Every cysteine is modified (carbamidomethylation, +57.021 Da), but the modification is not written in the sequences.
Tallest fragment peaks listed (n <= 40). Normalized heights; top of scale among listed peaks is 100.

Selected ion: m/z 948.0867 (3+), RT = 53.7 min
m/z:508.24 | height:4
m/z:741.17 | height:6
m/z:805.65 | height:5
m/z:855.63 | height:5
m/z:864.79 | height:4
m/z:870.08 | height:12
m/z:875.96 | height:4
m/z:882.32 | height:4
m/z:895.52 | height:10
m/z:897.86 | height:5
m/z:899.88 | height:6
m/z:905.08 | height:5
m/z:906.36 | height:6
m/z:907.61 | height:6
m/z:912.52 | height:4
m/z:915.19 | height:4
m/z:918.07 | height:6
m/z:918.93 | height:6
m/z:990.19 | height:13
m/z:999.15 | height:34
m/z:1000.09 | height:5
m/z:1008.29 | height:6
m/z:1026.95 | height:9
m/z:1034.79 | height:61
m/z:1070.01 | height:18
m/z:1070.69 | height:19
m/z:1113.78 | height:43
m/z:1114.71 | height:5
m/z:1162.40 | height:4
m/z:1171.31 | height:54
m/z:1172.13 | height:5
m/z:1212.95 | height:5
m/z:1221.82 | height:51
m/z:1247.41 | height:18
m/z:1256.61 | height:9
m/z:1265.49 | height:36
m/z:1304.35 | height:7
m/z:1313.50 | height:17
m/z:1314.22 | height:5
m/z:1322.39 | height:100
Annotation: y24²⁺ = 1322.39, y18²⁺ = 1034.79, y21²⁺ = 1171.31, y22²⁺ = 1221.82, y20²⁺ = 1113.78, y23²⁺ = 1265.49, y17²⁺ = 999.15, y19²⁺ = 1070.01, b24-H2O²⁺ = 1247.41, y24-H2O²⁺ or y24-NH3²⁺ = 1313.50, y17-H2O²⁺ = 990.19, y15²⁺ = 870.08, y13²⁺ = 741.17, y14²⁺ = 805.65
Likeliest peptide: AQNSTDSAAEEEEEAEAAAFPEAYRR
Reliability: good, 90%
Other contenders: none in contention
PTMs: none
Chemical formula: C117H176N34O49
Monoisotopic mass: 2841.2325 Da
Mass error: +2.0 ppm
Cleavages seen: 11 of 25
Protein's organism: Mus musculus
Residues the ladder does not order: A1-Q2, E14-R26

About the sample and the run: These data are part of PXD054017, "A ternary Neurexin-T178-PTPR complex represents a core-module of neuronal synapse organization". The study's record names Mus musculus and Rattus norvegicus. Conditions of this sample: material: brain membrane fraction; treatment: affinity purification with anti-RTN4R; method: Orbitrap Elite, CID top10. Proteolytic enzyme: trypsin. Expect fragment mass errors of up to 0.5 m/z.